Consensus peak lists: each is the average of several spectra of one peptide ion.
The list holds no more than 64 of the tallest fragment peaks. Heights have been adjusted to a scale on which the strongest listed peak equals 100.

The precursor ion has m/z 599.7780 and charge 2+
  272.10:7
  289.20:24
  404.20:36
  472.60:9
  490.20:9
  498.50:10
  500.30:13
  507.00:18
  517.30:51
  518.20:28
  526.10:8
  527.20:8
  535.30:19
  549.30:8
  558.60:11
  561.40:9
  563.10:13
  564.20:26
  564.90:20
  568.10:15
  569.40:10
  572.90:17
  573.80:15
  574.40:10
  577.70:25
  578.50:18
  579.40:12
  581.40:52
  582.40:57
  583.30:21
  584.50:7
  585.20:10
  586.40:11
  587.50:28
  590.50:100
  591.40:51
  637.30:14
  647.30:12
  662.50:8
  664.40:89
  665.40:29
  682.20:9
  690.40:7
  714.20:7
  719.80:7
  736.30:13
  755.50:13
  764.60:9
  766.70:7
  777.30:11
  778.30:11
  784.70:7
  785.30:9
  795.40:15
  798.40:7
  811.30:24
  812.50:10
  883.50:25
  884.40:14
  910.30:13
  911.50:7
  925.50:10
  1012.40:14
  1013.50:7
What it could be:
  GESNFFLDNR | near certain
Modifications: none | Elemental formula: C52H75N15O18 | Backbone bonds with an ion: 7 of 9 | Protein match: ATPase synthesis protein 25, mitochondrial (atp25, Q09726) | Location: 403-412 | Organism: Schizosaccharomyces pombe
Fragment assignments:
* 289.20 = y2
* 404.20 = y3
* 517.30 = y4
* 664.40 = y5
* 811.30 = y6
* 925.50 = y7
* 1012.40 = y8
* 507.00 = y8++
* 535.30 = b5
* 795.40 = b7
* 272.10 = y2-NH3
* 500.30 = y4-NH3
* 647.30 = y5-NH3
* 777.30 = b7-H2O
* 590.50 = p-H2O++
* 665.40 = y5 13C
* 1013.50 = y8 13C

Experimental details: The biological source of the sample is Schizosaccharomyces pombe. Peptides were fragmented with CID. MS2 resolution: low (0.5 m/z tolerance).